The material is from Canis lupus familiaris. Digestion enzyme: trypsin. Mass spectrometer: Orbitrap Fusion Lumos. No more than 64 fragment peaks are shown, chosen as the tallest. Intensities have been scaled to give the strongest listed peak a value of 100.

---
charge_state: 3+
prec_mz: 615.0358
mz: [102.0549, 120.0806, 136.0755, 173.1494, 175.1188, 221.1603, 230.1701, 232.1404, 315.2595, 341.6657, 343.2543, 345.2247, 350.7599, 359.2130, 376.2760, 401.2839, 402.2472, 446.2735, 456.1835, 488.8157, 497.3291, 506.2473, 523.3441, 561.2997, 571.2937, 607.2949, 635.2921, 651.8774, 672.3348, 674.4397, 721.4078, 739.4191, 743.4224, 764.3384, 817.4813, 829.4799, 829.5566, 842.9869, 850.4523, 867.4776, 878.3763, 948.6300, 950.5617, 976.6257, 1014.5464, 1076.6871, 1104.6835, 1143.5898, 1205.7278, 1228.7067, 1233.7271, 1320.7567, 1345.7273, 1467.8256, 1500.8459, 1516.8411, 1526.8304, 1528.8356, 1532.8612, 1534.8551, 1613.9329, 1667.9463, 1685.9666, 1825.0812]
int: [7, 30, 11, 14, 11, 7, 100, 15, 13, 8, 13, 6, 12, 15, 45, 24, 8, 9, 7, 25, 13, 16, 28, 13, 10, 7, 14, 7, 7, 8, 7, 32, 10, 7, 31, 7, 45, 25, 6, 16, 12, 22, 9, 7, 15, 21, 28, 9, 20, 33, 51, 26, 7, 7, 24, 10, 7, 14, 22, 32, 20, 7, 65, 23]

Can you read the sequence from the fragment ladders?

Converting the precursor at m/z 615.0358 (3+) to neutral mass gives 1842.086 Da.

y fragments, read from the C-terminus, starting with one water and one proton (19.018):
y1 376.2760: +357.2582 = K(+229.16)
y2 523.3441: +147.0681 = F
y4 739.4191: +216.0750 = tentatively C + L/I, or D + T, or E + S, order unknown
y5 867.4776: +128.0585 = Q
y6 1014.5464: +147.0688 = F
y7 1143.5898: +129.0434 = E
y8 1500.8459: +357.2561 = K(+229.16)
Subtract the last y ion from the whole peptide (MH+): 342.25 = L/I with the terminal +229.16

Beginning at a proton (1.007), read the b ions from the N-terminus:
b1 343.2543: +342.2470 = L/I with the terminal +229.16
b3 829.5566: +486.3023 = tentatively E + K(+229.16), order unknown
b4 976.6257: +147.0691 = F
b5 1104.6835: +128.0578 = Q
b6 1233.7271: +129.0436 = E
b7 1320.7567: +87.0296 = S
b8 1467.8256: +147.0689 = F
How far from the last b ion to MH+ minus water? 357.26 = K(+229.16)

The matched peptide reads [TMT6plex]-LK[TMT6plex]EFQESFK[TMT6plex] and has a calculated mass of 1842.086 Da. The steps do not tell L from I, so the letters chosen there are not shown by the ladders.

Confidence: very high
Peak labels: tag ion = 230.1701, b6+ = 1233.7271, y1+ = 376.2760, b3+ = 829.5566, y4+ = 739.4191, immonium F = 120.0806, b5+ = 1104.6835, y2+ = 523.3441, b7+ = 1320.7567, b4++ = 488.8157, y8+ = 1500.8459, a4+ = 948.6300, a5+ = 1076.6871, a6+ = 1205.7278, y5+ = 867.4776, y6+ = 1014.5464, b1+ = 343.2543, a1+ = 315.2595, b2++ = 350.7599, y7+ = 1143.5898, b7-H2O++ = 651.8774, b4+ = 976.6257, y4-H2O+ = 721.4078, b8+ = 1467.8256, immonium E = 102.0549, y5-NH3+ = 850.4523